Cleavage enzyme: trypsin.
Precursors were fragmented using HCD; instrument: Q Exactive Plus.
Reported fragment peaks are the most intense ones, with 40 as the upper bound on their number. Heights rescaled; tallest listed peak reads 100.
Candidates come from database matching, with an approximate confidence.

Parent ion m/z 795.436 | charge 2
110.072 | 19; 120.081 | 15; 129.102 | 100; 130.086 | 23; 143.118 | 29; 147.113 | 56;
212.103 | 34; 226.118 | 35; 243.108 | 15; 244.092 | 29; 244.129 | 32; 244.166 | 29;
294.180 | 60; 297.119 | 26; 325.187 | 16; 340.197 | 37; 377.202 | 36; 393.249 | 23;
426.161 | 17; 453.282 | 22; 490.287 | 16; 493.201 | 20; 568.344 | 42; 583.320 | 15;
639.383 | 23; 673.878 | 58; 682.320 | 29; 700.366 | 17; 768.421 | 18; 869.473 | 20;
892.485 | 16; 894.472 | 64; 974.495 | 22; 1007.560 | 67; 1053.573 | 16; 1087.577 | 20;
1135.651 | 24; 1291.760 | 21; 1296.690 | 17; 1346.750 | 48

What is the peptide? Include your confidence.
KDPNKLVLC[+57.0215]EVFK
Certainty: 99%

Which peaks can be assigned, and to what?
120.081 is Imm-F | 129.102 is y1-H2O | 130.086 is y1-NH3 | 147.113 is y1 | 212.103 is internal PN | 226.118 is b2-H2O | 244.129 is b2 | 294.180 is y2 | 340.197 is internal PNK | 393.249 is y3 | 453.282 is internal PNKL | 583.320 is b5 | 673.878 is y11(2+) | 682.320 is y5 | 894.472 is y7 | 1007.560 is y8 | 1135.651 is y9 | 1296.690 is b11 | 1346.750 is y11

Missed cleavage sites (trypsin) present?
No cut occurred after K1 and K5, so the count is 2.

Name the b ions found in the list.
b2, b5 and b11.